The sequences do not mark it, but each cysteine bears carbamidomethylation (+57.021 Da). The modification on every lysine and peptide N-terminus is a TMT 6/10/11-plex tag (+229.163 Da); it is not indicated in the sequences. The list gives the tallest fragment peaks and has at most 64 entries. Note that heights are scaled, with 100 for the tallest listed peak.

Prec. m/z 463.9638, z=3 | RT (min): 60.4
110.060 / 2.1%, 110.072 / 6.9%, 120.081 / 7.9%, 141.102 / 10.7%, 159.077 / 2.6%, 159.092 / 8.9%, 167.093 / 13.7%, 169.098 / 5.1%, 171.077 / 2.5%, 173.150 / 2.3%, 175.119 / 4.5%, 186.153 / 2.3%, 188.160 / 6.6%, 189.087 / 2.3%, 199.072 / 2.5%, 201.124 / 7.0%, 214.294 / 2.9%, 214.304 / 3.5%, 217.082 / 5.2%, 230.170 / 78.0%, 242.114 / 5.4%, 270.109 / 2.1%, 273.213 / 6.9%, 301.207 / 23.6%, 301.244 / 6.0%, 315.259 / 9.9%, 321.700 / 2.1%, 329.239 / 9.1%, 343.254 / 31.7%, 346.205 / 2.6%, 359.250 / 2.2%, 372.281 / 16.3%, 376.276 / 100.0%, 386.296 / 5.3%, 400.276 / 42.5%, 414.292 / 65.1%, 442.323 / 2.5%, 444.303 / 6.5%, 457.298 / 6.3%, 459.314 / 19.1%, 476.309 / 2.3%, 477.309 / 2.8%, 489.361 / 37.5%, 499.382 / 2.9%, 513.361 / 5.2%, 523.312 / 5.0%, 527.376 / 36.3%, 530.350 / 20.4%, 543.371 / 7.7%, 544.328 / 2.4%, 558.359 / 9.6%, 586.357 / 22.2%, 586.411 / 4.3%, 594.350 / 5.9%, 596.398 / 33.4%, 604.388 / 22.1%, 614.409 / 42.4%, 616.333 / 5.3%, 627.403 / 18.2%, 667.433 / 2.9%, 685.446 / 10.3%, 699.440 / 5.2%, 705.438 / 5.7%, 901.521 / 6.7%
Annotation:
| m/z | ion |
|---|---|
| 159.077 | int. SA |
| 189.087 | int. TD-CO |
| 199.072 | int. TD-H2O |
| 201.124 | int. LS |
| 217.082 | int. TD |
| 230.170 | cleaved tag |
| 315.259 | a1 |
| 343.254 | b1 |
| 359.250 | y1-NH3 |
| 376.276 | y1 |
| 386.296 | a2 |
| 414.292 | b2 |
| 489.361 | y2 |
| 499.382 | a3 |
| 527.376 | b3 |
| 586.411 | a4 |
| 596.398 | b4-H2O |
| 604.388 | y3 |
| 614.409 | b4 |
| 667.433 | b5-H2O |
| 685.446 | b5 |
| 705.438 | y4 |
| 901.521 | b7 |
ID: IALSATDLK
Probability: 99%
PTMs: only the fixed ones
Molecular formula: C57[13C]8H114N12[15N]2O18
Bond coverage: 8 of 8
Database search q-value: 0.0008
Protein: Myomesin-1 (Myom1, Q62234)
Observed mass: 1388.870 Da

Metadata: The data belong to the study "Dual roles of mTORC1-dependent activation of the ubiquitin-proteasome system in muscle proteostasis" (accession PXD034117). Derived from Mus musculus. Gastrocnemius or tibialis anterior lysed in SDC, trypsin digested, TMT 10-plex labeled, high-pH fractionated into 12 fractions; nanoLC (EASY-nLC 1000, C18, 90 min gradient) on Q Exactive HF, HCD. Digestion enzyme: trypsin. MS instrument: Q Exactive HF.